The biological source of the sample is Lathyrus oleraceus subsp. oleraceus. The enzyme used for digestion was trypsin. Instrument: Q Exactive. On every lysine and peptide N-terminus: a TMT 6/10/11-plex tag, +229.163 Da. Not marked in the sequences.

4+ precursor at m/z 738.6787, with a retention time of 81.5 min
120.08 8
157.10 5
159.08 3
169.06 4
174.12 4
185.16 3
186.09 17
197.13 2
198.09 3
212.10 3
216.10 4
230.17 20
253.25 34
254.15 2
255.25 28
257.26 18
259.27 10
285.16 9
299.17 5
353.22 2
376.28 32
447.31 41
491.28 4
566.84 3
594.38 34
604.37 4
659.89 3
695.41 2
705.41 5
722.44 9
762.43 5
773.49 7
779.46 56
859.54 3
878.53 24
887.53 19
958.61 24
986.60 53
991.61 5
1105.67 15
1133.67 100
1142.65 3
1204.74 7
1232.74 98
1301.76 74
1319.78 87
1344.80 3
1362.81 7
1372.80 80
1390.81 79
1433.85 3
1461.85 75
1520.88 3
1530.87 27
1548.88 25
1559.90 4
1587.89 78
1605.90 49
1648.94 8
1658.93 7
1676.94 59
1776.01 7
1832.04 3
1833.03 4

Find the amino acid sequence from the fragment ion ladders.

A precursor at m/z 738.6787 with charge 4+ means a neutral mass of 2950.686 Da.

Here is the y series, read from the C-terminus and starting from water plus a proton (19.018):
y1 376.28: +357.26 = K(+229.16)
y2 447.31: +71.03 = A
y3 594.38: +147.07 = F
y4 722.44: +128.06 = Q
y5 779.46: +57.02 = G
y6 878.53: +99.07 = V
y7 991.61: +113.08 = L/I
Between the last y ion and the whole peptide (MH+): 1960.08 = a gap of unknown composition

Take a proton (1.007) as the start and read the b series from the N-terminus:
b ion 773.49: +772.48 = a gap that may be K(+229.16) + W, after taking off the terminal +229.16 (this step gives no order)
b ion 887.53: +114.04 = N
b ion 986.60: +99.07 = V
b ion 1133.67: +147.07 = F
b ion 1232.74: +99.07 = V
b ion 1319.78: +87.04 = S
b ion 1390.81: +71.03 = A
b ion 1461.85: +71.04 = A
b ion 1548.88: +87.03 = S
b ion 1605.90: +57.02 = G
b ion 1676.94: +71.04 = A
b ion 1776.01: +99.07 = V
b ion 1833.03: +57.02 = G

Across the two ladders, b 1833.03 to the complement of y 991.61: 128.06 = Q

Combined: <gap 772.48>NVFVSAASGAVGQLVGQFAK. These steps give only the mass of each gap. L is written for L/I.

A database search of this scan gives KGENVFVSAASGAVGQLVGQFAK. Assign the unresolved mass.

772.48 Da is [TMT6plex]-K[TMT6plex]GE, whose residues add up to 772.485.
Its calculated mass is 2950.685 Da, and the precursor gives 2950.686.

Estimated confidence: 0.99
Peak assignments:
  1133.67 b6
  1232.74 b7
  1319.78 b8
  1372.80 b9-18
  1390.81 b9
  1587.89 b12-18
  1461.85 b10
  1301.76 b8-18
  1676.94 b13
  779.46 y5
  986.60 b5
  1605.90 b12
  447.31 y2
  594.38 y3
  376.28 y1
  1530.87 b11-18
  1548.88 b11
  958.61 a5
  878.53 y6
  230.17 tag ion
  887.53 b4
  186.09 int(GQ)
  1105.67 a6
  722.44 y4
  285.16 int(VGQ)
  120.08 F immonium
  1648.94 a13
  1362.81 a9
  1658.93 b13-18
  773.49 b3
  1776.01 b14
  1204.74 a7
  705.41 y4-17
  157.10 int(VG)
  762.43 y5-17
  991.61 y7
  299.17 int(GQL)
  1833.03 b15
  216.10 int(ASG)
  1520.88 a11
  198.09 int(ASG-18)
  1433.85 a10
  859.54 a4
  159.08 int(SA)